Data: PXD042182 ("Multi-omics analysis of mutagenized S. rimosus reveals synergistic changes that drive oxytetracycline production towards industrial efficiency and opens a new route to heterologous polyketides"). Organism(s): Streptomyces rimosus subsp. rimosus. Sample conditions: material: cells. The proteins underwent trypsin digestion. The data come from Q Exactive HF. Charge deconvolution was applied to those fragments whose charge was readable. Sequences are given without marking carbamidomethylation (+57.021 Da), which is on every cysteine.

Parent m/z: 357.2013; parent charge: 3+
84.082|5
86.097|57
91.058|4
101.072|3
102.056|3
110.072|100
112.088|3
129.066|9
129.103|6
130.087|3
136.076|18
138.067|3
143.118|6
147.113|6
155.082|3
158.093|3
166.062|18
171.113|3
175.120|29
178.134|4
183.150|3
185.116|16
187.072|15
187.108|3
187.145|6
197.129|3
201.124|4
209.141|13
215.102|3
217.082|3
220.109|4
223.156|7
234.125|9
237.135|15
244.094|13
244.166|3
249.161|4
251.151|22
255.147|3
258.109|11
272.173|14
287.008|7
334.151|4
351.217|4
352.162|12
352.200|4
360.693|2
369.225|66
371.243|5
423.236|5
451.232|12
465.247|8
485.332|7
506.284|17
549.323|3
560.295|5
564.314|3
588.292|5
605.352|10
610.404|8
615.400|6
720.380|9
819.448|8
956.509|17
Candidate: LHVDVHPPR [secure, 99%]
Modified residues: none
Error: -0.7 ppm
Share of listed intensity explained: 67%
Source protein: Transketolase 2 (tktB, A0ABY3YVY9)
Organism: Streptomyces rimosus
Specificity: one end was not made by the enzyme
Peak annotations: {"immonium L/I": 86.10, "immonium H": 110.07, "immonium R-NH3": 112.09, "y(1)-NH3": 158.09, "y(1)": 175.12, "y(3)^2": 185.12, "internal-VD-CO": 187.11, "internal-HV-CO": 209.14, "internal-VD": 215.10, "a(2)": 223.16, "internal-HV": 237.14, "b(2)": 251.15, "y(2)-NH3": 255.15, "y(2)": 272.17, "y(3)-H2O": 351.22, "internal-HVD": 352.16, "y(3)-NH3": 352.20, "y(6)^2": 360.69, "y(3)": 369.23, "internal-HVDV": 451.23, "b(4)": 465.25, "y(4)": 506.28, "b(5)": 564.31, "y(5)": 605.35, "y(6)": 720.38, "y(7)": 819.45, "y(8)": 956.51}